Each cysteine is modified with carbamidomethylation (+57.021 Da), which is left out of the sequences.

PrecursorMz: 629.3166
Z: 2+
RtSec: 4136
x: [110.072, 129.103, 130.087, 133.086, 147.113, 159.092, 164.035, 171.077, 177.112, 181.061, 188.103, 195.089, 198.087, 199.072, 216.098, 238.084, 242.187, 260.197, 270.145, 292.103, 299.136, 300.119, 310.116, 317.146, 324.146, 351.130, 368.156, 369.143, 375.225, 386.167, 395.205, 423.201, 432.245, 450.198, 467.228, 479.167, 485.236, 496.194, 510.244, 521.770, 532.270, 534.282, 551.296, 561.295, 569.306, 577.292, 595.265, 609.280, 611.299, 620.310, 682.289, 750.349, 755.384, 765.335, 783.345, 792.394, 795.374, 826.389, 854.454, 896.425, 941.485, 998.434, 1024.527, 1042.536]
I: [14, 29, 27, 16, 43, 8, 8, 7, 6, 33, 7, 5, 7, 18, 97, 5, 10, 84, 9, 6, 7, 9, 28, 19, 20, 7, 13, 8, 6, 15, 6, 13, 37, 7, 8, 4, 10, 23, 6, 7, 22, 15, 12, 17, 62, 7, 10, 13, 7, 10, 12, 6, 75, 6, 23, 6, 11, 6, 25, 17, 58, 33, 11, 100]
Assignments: {"110.072": "imm(H)", "129.103": "y1-18", "130.087": "y1-17", "147.113": "y1", "159.092": "imm(W)", "188.103": "a2", "195.089": "int. HG", "198.087": "b2-18", "199.072": "b2-17", "216.098": "b2", "242.187": "y2-18", "260.197": "y2", "299.136": "b3-18", "300.119": "b3-17", "310.116": "int. HGD", "317.146": "b3", "324.146": "int. WH", "375.225": "y3", "386.167": "b4-18", "423.201": "int. HGDI", "432.245": "y4", "485.236": "b5-18", "496.194": "int. WHGD", "510.244": "int. SVWH", "521.770": "y9^2", "551.296": "y5-18", "569.306": "y5", "577.292": "y10-17^2", "620.310": "prec-18^2", "755.384": "y6", "826.389": "b7", "854.454": "y7", "941.485": "y8", "998.434": "b9", "1024.527": "y9-18", "1042.536": "y9"}
Peptide: SQTSVWHGDIK (prob. 99%)
PTMs: none; Calculated mass: 1256.6149 Da; Precursor error: +2.9 ppm; Protein: E3 ubiquitin-protein ligase TRIM69 (TRIM69, Q86WT6); Organism: Homo sapiens; Measured neutral mass: 1256.619 Da; Order taken from the database: S1-Q2

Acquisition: Sample species: Homo sapiens. Digestion of the proteins employed trypsin. Method used for fragmentation: HCD.